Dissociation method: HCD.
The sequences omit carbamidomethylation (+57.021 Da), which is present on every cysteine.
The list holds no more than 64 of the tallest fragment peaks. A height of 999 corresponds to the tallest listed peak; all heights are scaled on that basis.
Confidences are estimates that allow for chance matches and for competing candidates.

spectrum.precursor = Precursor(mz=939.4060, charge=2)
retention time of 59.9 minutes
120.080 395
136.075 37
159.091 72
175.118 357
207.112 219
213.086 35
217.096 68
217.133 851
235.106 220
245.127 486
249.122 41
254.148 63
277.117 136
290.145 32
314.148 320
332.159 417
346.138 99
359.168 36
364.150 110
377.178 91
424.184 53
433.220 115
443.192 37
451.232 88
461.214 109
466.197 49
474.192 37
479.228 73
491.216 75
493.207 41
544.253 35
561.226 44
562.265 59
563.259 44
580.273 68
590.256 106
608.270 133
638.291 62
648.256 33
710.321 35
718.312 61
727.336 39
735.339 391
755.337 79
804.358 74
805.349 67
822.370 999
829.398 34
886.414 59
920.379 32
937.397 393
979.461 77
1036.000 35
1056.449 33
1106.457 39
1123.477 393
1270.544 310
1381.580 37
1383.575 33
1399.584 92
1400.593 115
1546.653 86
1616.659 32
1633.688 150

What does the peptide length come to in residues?
Length: 15 residues.

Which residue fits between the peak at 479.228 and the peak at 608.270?
The match is glutamate (E): gap 129.042, residue mass 129.043.

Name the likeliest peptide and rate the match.
PFSFEFWDSPFNSDR, probability 0.99

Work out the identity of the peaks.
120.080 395 imm F
136.075 37 unassigned
159.091 72 imm W
175.118 357 y1
207.112 219 int FS-CO
213.086 35 unassigned
217.096 68 int FS-H2O
217.133 851 a2
235.106 220 int FS
245.127 486 b2
249.122 41 int FE-CO
254.148 63 unassigned
277.117 136 int FE
290.145 32 y2
314.148 320 b3-H2O
332.159 417 b3
346.138 99 int SFE-H2O
359.168 36 y3-H2O
364.150 110 int SFE
377.178 91 y3
424.184 53 int FEF
433.220 115 unassigned
443.192 37 unassigned
451.232 88 a4
461.214 109 b4-H2O
466.197 49 unassigned
474.192 37 y4-NH3
479.228 73 b4
491.216 75 y4
493.207 41 unassigned
544.253 35 unassigned
561.226 44 int PFNSD
562.265 59 unassigned
563.259 44 unassigned
580.273 68 a5
590.256 106 b5-H2O
608.270 133 b5
638.291 62 y5
648.256 33 unassigned
710.321 35 unassigned
718.312 61 y6-NH3
727.336 39 unassigned
735.339 391 y6
755.337 79 b6
804.358 74 y7-H2O
805.349 67 y7-NH3
822.370 999 y7
829.398 34 unassigned
886.414 59 unassigned
920.379 32 y8-NH3
937.397 393 y8
979.461 77 unassigned
1036.000 35 unassigned
1056.449 33 b8
1106.457 39 y9-NH3
1123.477 393 y9
1270.544 310 y10
1381.580 37 y11-H2O
1383.575 33 unassigned
1399.584 92 y11
1400.593 115 y11 isotope
1546.653 86 y12
1616.659 32 y13-NH3
1633.688 150 y13

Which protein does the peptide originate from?
DnaJ homolog subfamily B member 8 (DNAJB8, Q8NHS0), residues 109 to 123.